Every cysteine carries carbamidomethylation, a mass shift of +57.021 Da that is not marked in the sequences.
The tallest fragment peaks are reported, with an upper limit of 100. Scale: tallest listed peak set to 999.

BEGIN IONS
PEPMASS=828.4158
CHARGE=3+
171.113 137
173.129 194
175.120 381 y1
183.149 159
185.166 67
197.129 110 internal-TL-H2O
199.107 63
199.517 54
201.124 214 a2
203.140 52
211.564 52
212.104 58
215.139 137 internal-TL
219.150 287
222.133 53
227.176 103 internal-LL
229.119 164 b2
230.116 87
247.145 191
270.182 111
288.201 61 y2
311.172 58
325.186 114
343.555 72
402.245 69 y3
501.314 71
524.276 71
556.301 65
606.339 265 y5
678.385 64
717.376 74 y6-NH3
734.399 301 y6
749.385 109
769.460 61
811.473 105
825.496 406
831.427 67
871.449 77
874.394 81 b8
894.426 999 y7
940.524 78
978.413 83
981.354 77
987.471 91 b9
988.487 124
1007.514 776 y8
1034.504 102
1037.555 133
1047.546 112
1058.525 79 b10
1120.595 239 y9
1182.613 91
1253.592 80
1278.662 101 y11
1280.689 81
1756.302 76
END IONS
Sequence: LDWSTAEALAFGTLLCQGFNIR - 99%
Error: -2.4 ppm | Bonds covered: 13 of 21 | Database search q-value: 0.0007 | Protein match: 2-oxoadipate dehydrogenase complex component E1 (dhtkd1, Q5PRA2) | Residues: 570-591 | Organism: Danio rerio | Order not fixed by the main ion series: L1-D2, W3-A8, G12-T13, G18-F19

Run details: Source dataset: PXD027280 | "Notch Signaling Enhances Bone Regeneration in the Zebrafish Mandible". Sample: Danio rerio. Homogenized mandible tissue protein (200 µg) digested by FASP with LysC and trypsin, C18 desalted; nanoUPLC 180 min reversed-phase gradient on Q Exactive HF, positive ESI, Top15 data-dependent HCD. Sample details: material: regenerating mandible tissue. The sample was digested using trypsin. Instrument | Q Exactive HF. Processing: isotope clusters collapsed and converted to charge 1; other peaks left as measured.